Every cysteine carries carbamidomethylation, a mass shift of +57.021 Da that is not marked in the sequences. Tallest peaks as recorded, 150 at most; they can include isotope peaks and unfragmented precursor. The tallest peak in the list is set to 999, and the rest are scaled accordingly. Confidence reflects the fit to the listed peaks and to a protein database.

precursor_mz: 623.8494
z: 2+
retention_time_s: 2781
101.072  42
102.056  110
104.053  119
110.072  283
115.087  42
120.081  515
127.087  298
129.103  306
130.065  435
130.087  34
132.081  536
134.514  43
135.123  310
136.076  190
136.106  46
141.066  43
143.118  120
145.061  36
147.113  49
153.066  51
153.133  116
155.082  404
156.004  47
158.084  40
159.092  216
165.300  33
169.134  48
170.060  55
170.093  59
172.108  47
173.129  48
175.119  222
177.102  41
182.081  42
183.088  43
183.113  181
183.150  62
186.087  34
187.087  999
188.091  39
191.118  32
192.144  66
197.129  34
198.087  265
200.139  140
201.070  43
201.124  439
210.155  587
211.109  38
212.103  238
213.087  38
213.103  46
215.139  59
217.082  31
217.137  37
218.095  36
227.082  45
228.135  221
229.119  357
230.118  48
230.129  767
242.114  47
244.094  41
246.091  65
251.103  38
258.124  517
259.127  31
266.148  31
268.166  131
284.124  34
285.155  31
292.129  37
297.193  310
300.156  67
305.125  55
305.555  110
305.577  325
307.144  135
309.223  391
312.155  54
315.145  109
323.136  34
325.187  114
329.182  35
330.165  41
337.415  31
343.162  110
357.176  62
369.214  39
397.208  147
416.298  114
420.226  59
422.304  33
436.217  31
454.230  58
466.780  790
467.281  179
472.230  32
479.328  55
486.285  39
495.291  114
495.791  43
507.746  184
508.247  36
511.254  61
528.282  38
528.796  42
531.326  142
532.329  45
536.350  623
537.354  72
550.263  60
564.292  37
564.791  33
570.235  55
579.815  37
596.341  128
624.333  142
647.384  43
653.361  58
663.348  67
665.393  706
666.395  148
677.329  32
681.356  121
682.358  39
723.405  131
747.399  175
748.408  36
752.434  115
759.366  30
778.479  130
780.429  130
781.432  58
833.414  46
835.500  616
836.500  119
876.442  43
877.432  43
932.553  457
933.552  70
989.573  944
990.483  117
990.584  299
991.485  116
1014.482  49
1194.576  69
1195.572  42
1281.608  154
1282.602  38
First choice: AWGPGLEGGIVGK(+6)
Confidence: 0.99
Modified residues: a heavy SILAC label on K13
Chemical formula: C51[13C]6H89N15O16
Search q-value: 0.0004
Taxon: Mus musculus
Assignments: [(153.133, "y1"), (210.155, "y2"), (309.223, "y3"), (422.304, "y4"), (479.328, "y5"), (536.350, "y6"), (665.393, "y7"), (778.479, "y8"), (835.500, "y9"), (932.553, "y10"), (466.780, "y10^2+"), (989.573, "y11"), (495.291, "y11^2+"), (258.124, "b2"), (315.145, "b3"), (135.123, "y1-H2O"), (136.106, "y1-NH3"), (192.144, "y2-H2O"), (647.384, "y7-H2O"), (486.285, "y11-H2O^2+"), (579.815, "y12-NH3^2+"), (564.292, "b6-H2O"), (230.129, "a2"), (212.103, "int GPG"), (228.135, "int GGI"), (244.094, "int EGG"), (268.166, "int PGL"), (300.156, "int GLE"), (325.187, "int GPGL"), (357.176, "int GLEG"), (397.208, "int PGLE"), (454.230, "int PGLEG"), (511.254, "int PGLEGG"), (102.056, "imm(E)"), (159.092, "imm(W)"), (259.127, "b2 13C"), (467.281, "y10^2+ 13C"), (495.791, "y11^2+ 13C"), (537.354, "y6 13C"), (666.395, "y7 13C"), (836.500, "y9 13C"), (933.552, "y10 13C"), (990.584, "y11 13C")]

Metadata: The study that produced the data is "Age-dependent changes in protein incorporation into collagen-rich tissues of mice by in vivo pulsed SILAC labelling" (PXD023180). Biological source: Mus musculus. Sample conditions: treatment: pulsed SILAC heavy lysine diet. Cleavage enzyme: trypsin. Frag. method: HCD.